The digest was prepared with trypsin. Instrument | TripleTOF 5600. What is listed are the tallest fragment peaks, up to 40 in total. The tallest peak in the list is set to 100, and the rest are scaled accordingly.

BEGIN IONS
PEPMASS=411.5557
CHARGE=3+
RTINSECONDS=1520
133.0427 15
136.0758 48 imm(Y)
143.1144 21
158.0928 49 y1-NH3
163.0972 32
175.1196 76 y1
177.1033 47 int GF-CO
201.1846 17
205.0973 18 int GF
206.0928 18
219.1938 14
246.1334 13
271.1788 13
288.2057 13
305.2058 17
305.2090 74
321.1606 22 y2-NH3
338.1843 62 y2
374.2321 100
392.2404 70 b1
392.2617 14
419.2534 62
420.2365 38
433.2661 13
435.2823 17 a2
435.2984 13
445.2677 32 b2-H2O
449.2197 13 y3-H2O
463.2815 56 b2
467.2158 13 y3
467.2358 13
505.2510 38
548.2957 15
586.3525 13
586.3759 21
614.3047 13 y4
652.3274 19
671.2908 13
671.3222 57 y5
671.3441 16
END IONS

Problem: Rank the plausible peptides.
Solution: (itraq8)-SAVGFEYR
Estimated probability: 0.99

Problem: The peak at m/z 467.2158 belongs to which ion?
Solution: The m/z 467.2158 peak is y3, meaning the last 3 residues (EYR), charge 1+.

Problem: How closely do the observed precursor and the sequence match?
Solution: The m/z calculates to 411.5574, so the error is -4.1 ppm.